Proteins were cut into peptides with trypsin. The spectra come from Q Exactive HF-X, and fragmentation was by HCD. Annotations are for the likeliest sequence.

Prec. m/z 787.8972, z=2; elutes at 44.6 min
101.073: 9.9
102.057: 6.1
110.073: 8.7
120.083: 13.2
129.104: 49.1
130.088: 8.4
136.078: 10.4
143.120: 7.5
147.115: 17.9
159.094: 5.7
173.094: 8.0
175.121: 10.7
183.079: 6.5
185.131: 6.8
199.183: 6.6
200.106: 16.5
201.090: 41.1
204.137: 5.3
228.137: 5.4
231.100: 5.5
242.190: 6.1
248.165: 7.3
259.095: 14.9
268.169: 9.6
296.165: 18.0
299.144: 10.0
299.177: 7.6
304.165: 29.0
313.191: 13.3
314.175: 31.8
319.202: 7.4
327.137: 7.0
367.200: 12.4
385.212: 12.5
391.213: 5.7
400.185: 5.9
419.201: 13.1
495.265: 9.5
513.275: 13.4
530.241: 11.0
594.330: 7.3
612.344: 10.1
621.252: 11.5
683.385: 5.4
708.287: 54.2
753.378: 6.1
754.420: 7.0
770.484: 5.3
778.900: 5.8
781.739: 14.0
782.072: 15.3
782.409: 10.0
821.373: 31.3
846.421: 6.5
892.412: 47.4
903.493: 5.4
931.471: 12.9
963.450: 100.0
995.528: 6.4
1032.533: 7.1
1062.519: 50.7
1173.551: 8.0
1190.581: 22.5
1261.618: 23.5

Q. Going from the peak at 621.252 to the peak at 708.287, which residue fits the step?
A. The step is 87.035; serine (S) has residue mass 87.032 and matches it.

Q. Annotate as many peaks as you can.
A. 101.073 [Q immonium], 102.057 [a1], 173.094 [a2], 175.121 [y1], 183.079 [b2-H2O], 185.131 [internal AI], 200.106 [internal AQ], 201.090 [b2], 228.137 [internal QV], 296.165 [b3-H2O], 299.177 [internal AQV], 304.165 [y2], 313.191 [internal IAQ], 314.175 [b3], 367.200 [b4-H2O], 385.212 [b4], 495.265 [b5-H2O], 513.275 [b5], 594.330 [b6-H2O], 612.344 [b6], 621.252 [y5], 683.385 [b7], 708.287 [y6], 754.420 [b8], 821.373 [y7], 892.412 [y8], 963.450 [y9], 1062.519 [y10], 1173.551 [y11-NH3], 1190.581 [y11], 1261.618 [y12]

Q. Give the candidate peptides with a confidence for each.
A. {"EAIAQVAAISSDDER": 0.99}